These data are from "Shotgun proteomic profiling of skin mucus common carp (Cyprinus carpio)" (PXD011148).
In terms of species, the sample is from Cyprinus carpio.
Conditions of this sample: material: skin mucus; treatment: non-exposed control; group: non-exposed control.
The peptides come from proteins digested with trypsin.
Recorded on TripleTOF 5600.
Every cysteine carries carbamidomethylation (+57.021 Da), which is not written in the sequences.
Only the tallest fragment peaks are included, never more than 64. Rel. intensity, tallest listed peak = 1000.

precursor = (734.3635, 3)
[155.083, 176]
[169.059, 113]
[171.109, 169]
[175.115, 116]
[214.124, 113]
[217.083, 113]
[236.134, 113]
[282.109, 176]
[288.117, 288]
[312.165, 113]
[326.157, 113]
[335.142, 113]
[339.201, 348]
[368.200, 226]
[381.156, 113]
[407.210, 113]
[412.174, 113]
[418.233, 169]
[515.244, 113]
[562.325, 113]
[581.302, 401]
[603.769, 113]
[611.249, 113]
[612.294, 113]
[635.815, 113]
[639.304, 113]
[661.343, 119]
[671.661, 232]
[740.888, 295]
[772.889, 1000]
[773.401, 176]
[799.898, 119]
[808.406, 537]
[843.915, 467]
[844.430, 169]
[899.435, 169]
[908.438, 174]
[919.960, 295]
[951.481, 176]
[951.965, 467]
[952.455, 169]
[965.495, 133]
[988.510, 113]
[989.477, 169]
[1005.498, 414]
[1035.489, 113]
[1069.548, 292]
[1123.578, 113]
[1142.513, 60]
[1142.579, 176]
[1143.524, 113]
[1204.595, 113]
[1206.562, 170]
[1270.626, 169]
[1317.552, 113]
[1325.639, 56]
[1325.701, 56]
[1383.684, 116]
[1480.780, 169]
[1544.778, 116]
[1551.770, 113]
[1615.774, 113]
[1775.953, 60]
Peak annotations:
- 288.117: int. SEA
- 339.201: int. PLQ
- 368.200: b4-H2O
- 418.233: y3
- 515.244: b5
- 581.302: y4
- 639.304: b7-H2O
- 740.888: y12-CH4SO++
- 772.889: y12++
- 799.898: y13-NH3++
- 808.406: y13++
- 843.915: y14++
- 899.435: y15-H2O++
- 908.438: y15++
- 919.960: y16-CH4SO++
- 951.965: y16++
- 1035.489: y18-H2O++
- 1206.562: y9
- 1270.626: y10-CH4SO
- 1544.778: y12
- 1615.774: y13
Candidate: LGQSEAAPLQHNM[Oxidation]NIYKDR
Probability correct: 0.90
PTMs: oxidation on M13; Bonds covered: 8 of 18; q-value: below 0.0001; Order not shown by the fragments: L1-Q3, P8-Q10, H11-I15, K17-R19